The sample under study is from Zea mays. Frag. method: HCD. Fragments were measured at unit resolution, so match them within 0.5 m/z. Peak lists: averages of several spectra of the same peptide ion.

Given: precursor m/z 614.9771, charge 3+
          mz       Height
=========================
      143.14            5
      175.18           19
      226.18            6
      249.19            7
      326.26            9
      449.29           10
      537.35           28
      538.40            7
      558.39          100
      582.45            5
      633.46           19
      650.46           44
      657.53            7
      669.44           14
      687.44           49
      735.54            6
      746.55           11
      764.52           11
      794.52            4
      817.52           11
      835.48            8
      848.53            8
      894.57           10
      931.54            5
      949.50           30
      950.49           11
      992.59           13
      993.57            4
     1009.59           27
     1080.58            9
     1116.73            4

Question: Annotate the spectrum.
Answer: 175.18 (y1+), 558.39 (y6+), 687.44 (y7+), 949.50 (y9+), 1080.58 (y10+), 537.35 (b5+), 650.46 (b6+), 894.57 (b8+), 1009.59 (b9+), 669.44 (y7-H2O+), 817.52 (y8-NH3+), 931.54 (y9-H2O+), 449.29 (b4-NH3+), 633.46 (b6-NH3+), 992.59 (b9-NH3+), 735.54 (a7+), 538.40 (b5+ isotope), 950.49 (y9+ isotope), 993.57 (b9-NH3+ isotope)

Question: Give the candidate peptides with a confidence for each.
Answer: QSHLAILMDFESAGPAR
Estimated confidence: 99%

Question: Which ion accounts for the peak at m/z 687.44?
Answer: m/z 687.44 is assigned as y7+, that is, the last 7 residues (ESAGPAR), charge 1+.

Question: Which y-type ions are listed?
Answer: y1, y6, y7, y9 and y10.

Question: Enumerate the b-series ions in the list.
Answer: b5, b6, b8 and b9.